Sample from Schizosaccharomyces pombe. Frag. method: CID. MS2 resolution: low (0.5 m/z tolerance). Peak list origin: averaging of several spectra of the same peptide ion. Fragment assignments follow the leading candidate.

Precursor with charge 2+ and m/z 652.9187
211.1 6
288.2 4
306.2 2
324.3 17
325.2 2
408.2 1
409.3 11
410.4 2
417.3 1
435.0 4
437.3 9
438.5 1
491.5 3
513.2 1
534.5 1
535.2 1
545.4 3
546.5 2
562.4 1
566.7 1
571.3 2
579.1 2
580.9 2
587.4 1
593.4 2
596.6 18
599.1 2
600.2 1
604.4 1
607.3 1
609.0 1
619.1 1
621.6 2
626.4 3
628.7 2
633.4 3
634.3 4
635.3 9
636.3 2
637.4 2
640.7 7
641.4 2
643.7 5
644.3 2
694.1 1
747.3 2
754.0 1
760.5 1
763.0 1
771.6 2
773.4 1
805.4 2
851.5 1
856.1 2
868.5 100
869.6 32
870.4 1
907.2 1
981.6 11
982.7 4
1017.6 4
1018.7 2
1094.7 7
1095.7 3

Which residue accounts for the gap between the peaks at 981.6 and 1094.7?
They sit 113.1 apart, and that matches leucine or isoleucine (L/I) (residue mass 113.1).

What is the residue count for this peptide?
11 residues in total.

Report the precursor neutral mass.
Applying (m/z − 1.00728) × 2 yields 1303.823 Da.

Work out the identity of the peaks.
288.2 y2 +LR | 545.4 y4 +QE | 868.5 y7 +PII | 435.0 y7++ | 981.6 y8 +L | 491.5 y8++ | 1094.7 y9 +L | 596.6 y10++ +P | 211.1 b2 +IP | 324.3 b3 +L | 437.3 b4 +L | 1017.6 b9 | 641.4 y5-NH3 | 409.3 a4 | 869.6 y7 M+1 | 982.7 y8 M+1 | 1018.7 b9 M+1 | 1095.7 y9 M+1

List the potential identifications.
- IPLLPIIQELR (confident, 99%)

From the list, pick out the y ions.
y2, y4, y7, y8, y9 and y10.

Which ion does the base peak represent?
m/z: 868.5 | Ion: y7 | Description: the last 7 residues (PIIQELR), charge 1+

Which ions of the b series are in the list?
b2, b3, b4 and b9.